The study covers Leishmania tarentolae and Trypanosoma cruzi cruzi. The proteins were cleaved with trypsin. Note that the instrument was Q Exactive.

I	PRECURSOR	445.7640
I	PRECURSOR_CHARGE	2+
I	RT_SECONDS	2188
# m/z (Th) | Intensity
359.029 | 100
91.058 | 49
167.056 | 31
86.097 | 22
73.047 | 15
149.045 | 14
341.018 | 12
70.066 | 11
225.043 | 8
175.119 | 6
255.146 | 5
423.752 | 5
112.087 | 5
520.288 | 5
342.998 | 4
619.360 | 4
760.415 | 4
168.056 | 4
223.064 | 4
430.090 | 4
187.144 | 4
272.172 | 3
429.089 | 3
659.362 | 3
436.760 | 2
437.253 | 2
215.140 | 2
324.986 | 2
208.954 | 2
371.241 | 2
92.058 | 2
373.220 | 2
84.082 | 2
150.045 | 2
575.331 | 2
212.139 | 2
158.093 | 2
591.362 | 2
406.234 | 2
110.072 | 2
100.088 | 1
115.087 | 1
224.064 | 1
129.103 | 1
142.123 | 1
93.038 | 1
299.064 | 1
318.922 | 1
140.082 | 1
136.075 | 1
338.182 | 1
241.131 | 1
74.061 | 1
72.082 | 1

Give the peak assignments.
175.12  y(1)
272.17  y(2)
373.22  y(3)
520.29  y(4)
215.14  b(2)
371.24  b(3)
619.36  b(5)
158.09  y(1)-NH3
255.15  y(2)-NH3
659.36  y(5)-NH3
760.42  y(6)-NH3
187.14  a(2)
591.36  a(5)
436.76  parent-H2O^2
437.25  parent-NH3^2
70.07  P immonium
74.06  T immonium
86.10  L/I immonium
112.09  R-NH3 immonium

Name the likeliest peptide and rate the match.
LTRFTPR
Confidence: secure, 99%

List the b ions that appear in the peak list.
b2, b3 and b5.

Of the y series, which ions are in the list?
y1, y2, y3 and y4.